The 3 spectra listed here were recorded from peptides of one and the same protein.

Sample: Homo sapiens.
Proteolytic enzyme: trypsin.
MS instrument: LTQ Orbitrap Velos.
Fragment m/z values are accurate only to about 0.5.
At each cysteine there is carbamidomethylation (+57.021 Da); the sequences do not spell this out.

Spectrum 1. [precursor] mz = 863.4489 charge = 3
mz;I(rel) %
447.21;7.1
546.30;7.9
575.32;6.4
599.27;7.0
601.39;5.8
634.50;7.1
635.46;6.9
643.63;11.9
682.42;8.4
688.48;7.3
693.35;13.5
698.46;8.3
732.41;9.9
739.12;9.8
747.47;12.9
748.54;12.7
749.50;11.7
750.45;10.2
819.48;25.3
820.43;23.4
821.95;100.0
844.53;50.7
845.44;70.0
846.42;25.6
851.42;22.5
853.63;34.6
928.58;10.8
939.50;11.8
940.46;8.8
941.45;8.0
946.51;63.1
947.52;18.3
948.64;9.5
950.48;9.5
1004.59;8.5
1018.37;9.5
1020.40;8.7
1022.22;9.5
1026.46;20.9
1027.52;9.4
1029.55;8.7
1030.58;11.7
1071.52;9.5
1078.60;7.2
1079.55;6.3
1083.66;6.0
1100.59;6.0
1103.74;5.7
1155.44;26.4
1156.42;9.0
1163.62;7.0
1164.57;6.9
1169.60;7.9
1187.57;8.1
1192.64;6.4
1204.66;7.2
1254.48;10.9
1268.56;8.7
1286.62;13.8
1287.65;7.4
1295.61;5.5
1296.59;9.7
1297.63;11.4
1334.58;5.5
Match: ER[+6.0201]ISLLLDPGSFVESDMFVEHR[+6.0201], probability 99%
Interpreted peaks:
  447.21 y3
  546.30 y4
  693.35 y5
  821.95 y14^2
  928.58 b8-18
  939.50 y7
  940.46 y7 13C
  946.51 b8
  947.52 b8 13C
  1022.22 b18^2
  1026.46 y8
  1027.52 y8 13C
  1071.52 b19^2
  1100.59 b10
  1155.44 y9
  1156.42 y9 13C
  1169.60 b11-18
  1187.57 b11
  1204.66 b21^2
  1254.48 y10
  1334.58 b12

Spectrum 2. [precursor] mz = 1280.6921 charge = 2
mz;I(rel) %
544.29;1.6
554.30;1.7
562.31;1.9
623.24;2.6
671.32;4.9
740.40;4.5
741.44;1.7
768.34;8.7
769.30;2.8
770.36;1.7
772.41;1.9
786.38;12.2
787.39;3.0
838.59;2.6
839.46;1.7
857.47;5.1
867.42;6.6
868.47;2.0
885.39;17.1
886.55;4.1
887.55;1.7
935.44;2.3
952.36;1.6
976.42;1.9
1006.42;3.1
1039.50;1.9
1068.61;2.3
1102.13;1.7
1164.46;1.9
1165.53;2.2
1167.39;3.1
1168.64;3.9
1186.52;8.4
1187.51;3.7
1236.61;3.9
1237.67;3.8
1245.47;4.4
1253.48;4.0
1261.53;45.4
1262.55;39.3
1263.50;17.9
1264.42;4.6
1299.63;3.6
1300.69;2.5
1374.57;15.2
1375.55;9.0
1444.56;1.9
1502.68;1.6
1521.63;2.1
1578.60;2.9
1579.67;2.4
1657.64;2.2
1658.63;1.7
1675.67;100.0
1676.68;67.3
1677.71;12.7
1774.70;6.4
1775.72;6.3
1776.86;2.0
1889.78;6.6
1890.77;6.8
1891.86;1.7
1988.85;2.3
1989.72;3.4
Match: PLITFVDVPGFLPGTAQEYGGIIR, probability 99%
Interpreted peaks:
  671.32 b6
  768.34 b7-18
  769.30 b7-18 13C
  786.38 b7
  787.39 b7 13C
  838.59 y16^2
  857.47 a8
  867.42 b8-18
  868.47 b8-18 13C
  885.39 b8
  886.55 b8 13C
  935.44 y8
  1006.42 y9
  1039.50 b10
  1068.61 y20^2
  1164.46 y11
  1168.64 b11-18
  1186.52 b11
  1187.51 b11 13C
  1261.53 y12
  1262.55 y12 13C
  1299.63 b12
  1300.69 b12 13C
  1374.57 y13
  1375.55 y13 13C
  1521.63 y14
  1578.60 y15
  1579.67 y15 13C
  1657.64 y16-18
  1658.63 y16-18 13C
  1675.67 y16
  1676.68 y16 13C
  1774.70 y17
  1775.72 y17 13C
  1889.78 y18
  1890.77 y18 13C
  1988.85 y19
  1989.72 y19 13C

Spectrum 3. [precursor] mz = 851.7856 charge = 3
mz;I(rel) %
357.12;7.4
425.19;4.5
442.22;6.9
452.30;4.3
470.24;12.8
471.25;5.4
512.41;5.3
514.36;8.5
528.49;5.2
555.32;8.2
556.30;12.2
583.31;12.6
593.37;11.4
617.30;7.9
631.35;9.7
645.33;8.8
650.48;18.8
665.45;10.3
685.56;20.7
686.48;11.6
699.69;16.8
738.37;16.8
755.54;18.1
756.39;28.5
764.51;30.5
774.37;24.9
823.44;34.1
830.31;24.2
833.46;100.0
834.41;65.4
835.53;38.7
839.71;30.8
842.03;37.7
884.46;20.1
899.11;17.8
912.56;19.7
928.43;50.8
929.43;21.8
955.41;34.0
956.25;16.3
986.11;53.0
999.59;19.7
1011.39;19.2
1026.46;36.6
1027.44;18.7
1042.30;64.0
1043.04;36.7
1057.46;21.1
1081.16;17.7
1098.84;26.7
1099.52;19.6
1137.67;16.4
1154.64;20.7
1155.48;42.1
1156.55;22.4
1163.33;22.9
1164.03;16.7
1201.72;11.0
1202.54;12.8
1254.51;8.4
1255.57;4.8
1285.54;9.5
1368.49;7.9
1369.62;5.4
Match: GAVEIIFK[+4.0251]GHENVEAAQAEYIEK[+4.0251], probability 99%
Interpreted peaks:
  357.12 b4
  442.22 a5
  452.30 b5-18
  470.24 b5
  471.25 b5 13C
  555.32 a6
  556.30 y4
  583.31 b6
  593.37 b11^2
  650.48 b12^2
  738.37 y6-18
  755.54 b14-18^2
  756.39 y6
  764.51 b14^2
  884.46 y7
  912.56 y16^2
  955.41 y8
  956.25 y8 13C
  986.11 y17^2
  999.59 b19^2
  1026.46 y9
  1027.44 y9 13C
  1042.30 y18^2
  1081.16 b20^2
  1099.52 y19^2
  1137.67 b21^2
  1154.64 y20-18^2
  1155.48 y10
  1156.55 y10 13C
  1164.03 y20^2
  1202.54 b22^2
  1254.51 y11
  1255.57 y11 13C

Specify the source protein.
Propionyl-CoA carboxylase beta chain, mitochondrial (PCCB, P05166).

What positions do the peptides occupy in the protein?
ERISLLLDPGSFVESDMFVEHR (68-89), PLITFVDVPGFLPGTAQEYGGIIR (387-410), GAVEIIFKGHENVEAAQAEYIEK (467-489).

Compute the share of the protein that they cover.
Covered: 69 of 539 residues = 13%.